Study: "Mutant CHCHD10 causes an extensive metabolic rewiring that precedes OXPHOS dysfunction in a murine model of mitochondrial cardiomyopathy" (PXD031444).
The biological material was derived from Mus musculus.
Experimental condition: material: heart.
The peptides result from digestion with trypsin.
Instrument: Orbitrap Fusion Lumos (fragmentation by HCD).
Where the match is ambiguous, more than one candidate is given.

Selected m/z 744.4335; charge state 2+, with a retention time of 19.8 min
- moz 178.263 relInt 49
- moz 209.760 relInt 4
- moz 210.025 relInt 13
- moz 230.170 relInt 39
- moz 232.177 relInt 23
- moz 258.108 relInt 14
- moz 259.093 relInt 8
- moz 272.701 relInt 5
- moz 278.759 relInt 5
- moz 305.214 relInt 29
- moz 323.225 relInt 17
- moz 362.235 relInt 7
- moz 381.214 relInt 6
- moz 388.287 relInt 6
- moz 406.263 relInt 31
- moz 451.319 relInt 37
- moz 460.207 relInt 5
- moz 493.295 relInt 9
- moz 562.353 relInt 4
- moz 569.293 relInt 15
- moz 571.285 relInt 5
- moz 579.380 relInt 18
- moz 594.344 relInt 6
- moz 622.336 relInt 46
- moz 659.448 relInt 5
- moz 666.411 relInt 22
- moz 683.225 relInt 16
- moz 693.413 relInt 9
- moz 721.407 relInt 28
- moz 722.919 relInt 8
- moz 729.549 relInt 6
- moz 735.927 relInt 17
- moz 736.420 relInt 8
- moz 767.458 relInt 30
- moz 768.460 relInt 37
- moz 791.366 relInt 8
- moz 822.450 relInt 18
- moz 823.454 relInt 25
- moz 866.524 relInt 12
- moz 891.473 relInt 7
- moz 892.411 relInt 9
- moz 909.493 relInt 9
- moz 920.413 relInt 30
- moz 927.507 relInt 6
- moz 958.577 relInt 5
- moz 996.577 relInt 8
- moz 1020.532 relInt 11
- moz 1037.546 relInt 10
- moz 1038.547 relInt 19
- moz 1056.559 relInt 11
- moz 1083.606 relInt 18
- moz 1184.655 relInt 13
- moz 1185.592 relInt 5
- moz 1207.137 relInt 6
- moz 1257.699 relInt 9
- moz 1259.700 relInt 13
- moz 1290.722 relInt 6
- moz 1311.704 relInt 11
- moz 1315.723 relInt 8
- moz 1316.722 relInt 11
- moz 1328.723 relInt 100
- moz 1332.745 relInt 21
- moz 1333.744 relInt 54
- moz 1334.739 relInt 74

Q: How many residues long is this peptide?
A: Residue count: 8.

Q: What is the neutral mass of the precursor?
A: It comes to 1486.852 Da, via (m/z − 1.00728) × 2.

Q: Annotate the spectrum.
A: 622.336 -> b3; 451.319 -> y1; 406.263 -> b1; 767.458 -> y4; 305.214 -> intact tag; 721.407 -> b4; 666.411 -> y3; 579.380 -> y2; 822.450 -> b5; 735.927 -> precursor-NH3++; 866.524 -> y5; 1037.546 -> b7; 493.295 -> b2; 693.413 -> a4; 909.493 -> b6; 891.473 -> b6-H2O; 594.344 -> a3; 562.353 -> y2-NH3

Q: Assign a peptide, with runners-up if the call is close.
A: [TMTpro]-TSEVTSQK[TMTpro]
Probability correct: 99%
Other contenders: n/a

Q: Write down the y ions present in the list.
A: y1, y2, y3, y4 and y5.

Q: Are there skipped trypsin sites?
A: It has none.

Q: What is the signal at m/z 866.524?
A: m/z 866.524, ion y5, the last 5 residues (VTSQK), charge 1+.

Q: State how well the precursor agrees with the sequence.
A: The theoretical m/z is 744.4317, which gives an error of +2.4 ppm.